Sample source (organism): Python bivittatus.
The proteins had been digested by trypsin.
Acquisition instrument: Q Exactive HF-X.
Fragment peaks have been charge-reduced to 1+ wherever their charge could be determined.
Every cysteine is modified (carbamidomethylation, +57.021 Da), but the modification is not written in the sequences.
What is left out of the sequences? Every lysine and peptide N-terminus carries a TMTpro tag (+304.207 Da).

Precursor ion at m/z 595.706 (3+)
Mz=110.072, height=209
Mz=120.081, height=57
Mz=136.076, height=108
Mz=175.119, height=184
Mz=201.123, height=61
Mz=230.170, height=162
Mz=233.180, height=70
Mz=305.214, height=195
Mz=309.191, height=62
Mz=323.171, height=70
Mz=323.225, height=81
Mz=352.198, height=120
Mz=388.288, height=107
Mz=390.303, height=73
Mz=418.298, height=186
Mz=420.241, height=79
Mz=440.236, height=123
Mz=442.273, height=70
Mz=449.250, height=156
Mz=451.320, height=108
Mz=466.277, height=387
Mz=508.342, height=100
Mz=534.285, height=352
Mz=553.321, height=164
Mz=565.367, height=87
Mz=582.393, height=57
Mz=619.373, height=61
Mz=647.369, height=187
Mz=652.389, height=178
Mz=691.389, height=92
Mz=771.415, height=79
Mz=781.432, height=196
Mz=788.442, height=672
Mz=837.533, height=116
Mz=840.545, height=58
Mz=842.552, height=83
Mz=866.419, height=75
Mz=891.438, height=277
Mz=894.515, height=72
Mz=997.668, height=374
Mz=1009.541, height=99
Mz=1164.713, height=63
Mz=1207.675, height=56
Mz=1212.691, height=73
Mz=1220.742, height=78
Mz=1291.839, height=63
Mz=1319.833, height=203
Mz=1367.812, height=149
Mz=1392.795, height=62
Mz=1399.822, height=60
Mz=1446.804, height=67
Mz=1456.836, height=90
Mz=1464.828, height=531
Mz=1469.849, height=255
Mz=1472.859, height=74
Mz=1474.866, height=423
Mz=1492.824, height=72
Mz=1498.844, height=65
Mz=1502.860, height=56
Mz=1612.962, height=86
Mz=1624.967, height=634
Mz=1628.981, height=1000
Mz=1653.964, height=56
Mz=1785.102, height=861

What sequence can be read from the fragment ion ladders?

Charge 3+ and m/z 595.706 put the neutral mass of the precursor at 1784.096 Da.

y ladder (C-terminus first), start = water + proton (19.018):
y1 175.119: +156.101 = R
y? 466.277: +291.158 = an unassigned stretch
y? 691.389: +225.112 = possibly P + Q
y? 788.442: +97.053 = P
y? 1220.742: +432.300 = K(+304.21)
y? 1367.812: +147.070 = F
Remaining mass between the last y ion and MH+: 417.29 = L/I with the terminal +304.21

Take a proton (1.007) as the start and read the b series from the N-terminus:
b1 418.298: +417.291 = L/I with the terminal +304.21
b2 565.367: +147.069 = F
b3 997.668: +432.301 = K(+304.21)
b? 1319.833: +322.165 = an unassigned stretch

Combined: LFKP[225.112][291.158]R. These steps give only the mass of each gap. Mass does not tell L from I, so L stands for either.

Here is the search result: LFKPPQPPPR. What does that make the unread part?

225.112 Da is PQ, whose residues add up to 225.111.
291.158 Da is PPP, whose residues add up to 291.158.
Whole peptide: calculated 1784.096 Da, measured 1784.096.

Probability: 0.99
Fragment assignments: 1785.102 parent, 788.442 y7, 466.277 y4, 997.668 b3, 1319.833 b6, 305.214 intact tag, 418.298 b1, 175.119 y1, 449.250 y4-17, 1367.812 y9, 352.198 y3-17, 691.389 y6, 565.367 b2, 771.415 y7-17, 1220.742 y8, 390.303 a1, 323.171 int. PPQ, 1291.839 a6, 120.081 imm. F